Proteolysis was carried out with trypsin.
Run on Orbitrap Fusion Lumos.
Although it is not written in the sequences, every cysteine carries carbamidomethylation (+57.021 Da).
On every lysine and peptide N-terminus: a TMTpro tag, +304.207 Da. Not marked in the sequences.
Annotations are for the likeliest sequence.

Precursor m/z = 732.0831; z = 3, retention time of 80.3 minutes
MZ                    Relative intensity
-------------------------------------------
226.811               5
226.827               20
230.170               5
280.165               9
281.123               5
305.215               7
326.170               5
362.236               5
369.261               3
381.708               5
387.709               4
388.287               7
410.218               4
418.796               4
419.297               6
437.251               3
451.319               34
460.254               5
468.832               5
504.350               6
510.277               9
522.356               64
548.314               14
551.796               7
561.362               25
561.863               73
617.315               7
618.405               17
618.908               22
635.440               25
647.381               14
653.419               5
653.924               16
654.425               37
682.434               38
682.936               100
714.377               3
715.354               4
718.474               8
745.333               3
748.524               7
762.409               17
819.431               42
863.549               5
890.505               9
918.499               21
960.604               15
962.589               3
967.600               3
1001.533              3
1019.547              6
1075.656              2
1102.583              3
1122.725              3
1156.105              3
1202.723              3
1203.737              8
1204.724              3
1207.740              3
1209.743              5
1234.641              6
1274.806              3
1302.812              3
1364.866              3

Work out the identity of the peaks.
- 305.215: tag ion
- 326.170: internal PS(+27.99)L
- 362.236: b1
- 451.319: y1
- 522.356: y2
- 548.314: b2
- 635.440: y3
- 647.381: b3
- 748.524: y4
- 762.409: b4
- 819.431: b5
- 863.549: y5
- 890.505: a6
- 918.499: b6
- 960.604: y6
- 1001.533: b7-H2O
- 1019.547: b7
- 1102.583: b8-H2O
- 1234.641: b9

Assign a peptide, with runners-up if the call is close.
GWVDGVTTNPS(+27.99)LIAK
Estimated probability: 90%

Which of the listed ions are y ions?
y1, y2, y3, y4, y5 and y6.

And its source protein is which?
Probable transaldolase (tal, Q6MRM6), residues 20 to 34.